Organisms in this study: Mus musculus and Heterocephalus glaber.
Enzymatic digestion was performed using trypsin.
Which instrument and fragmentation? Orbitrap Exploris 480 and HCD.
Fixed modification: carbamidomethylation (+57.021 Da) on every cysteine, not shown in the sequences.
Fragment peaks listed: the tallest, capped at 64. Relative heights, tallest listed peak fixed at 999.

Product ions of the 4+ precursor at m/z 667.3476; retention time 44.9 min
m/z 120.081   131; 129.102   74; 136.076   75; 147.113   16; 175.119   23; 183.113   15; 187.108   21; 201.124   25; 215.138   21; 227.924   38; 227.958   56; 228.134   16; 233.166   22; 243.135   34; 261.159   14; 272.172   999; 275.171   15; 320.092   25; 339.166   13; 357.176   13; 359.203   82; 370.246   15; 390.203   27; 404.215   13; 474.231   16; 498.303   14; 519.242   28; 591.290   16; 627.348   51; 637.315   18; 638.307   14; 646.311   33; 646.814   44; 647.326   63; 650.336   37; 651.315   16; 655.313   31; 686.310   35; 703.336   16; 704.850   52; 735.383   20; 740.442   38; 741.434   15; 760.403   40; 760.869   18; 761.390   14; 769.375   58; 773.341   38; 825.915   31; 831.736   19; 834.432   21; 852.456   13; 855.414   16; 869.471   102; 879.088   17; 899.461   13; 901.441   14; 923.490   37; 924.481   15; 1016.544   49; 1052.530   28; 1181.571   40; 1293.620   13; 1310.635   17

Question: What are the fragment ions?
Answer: 147.113 y1, 275.171 y2, 404.215 y3, 519.242 y4, 923.490 y7, 1052.530 y8, 1181.571 y9, 591.290 y9^2+, 655.313 y10^2+, 704.850 y11^2+, 769.375 y12^2+, 825.915 y13^2+, 899.461 y14^2+, 370.246 b3, 498.303 b4, 627.348 b5, 869.471 b7, 1016.544 b8, 129.102 y1-H2O, 646.311 y10-H2O^2+, 760.869 y12-NH3^2+, 852.456 b7-NH3, 339.166 int. EVQ-H2O, 357.176 int. EVQ, 390.203 int. LEF, 120.081 imm. F, 136.076 imm. Y, 646.814 y10-H2O^2+ isotope

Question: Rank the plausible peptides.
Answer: KLQQELEFLEVQEEYIKDEQK, almost certain, 99%

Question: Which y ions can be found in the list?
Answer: y1, y2, y3, y4, y7, y8, y9, y10, y11, y12, y13 and y14.